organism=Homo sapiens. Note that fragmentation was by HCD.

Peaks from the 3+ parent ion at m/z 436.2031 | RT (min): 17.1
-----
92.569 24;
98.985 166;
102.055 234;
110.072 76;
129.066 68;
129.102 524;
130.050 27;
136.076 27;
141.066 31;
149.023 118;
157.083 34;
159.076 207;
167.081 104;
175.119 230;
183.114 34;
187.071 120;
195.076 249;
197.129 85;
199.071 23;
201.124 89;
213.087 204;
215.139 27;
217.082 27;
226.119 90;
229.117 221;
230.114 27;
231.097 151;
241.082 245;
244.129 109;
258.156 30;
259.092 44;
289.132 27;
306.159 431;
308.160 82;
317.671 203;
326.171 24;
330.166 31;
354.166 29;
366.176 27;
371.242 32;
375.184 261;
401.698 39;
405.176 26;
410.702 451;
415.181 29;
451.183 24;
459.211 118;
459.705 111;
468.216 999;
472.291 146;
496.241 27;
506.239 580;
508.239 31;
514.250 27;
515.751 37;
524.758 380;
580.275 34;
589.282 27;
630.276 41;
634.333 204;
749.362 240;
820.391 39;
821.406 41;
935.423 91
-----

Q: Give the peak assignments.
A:
175.12: y1
306.16: y2
506.24: y4
634.33: y5
317.67: y5^2+
749.36: y6
375.18: y6^2+
820.39: y7
410.70: y7^2+
935.42: y8
468.22: y8^2+
524.76: y9^2+
589.28: y10^2+
259.09: b2
289.13: y2-NH3
366.18: y6-H2O^2+
401.70: y7-H2O^2+
459.21: y8-H2O^2+
459.71: y8-NH3^2+
515.75: y9-H2O^2+
580.28: y10-H2O^2+
241.08: b2-H2O
354.17: b3-H2O
102.06: a1
231.10: a2
159.08: internal-DA-CO
187.07: internal-DA
201.12: internal-LD-CO
229.12: internal-LD
244.13: internal-DK
415.18: internal-LDAD

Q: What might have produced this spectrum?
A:
* EELDADKAEMR - very strong, 99%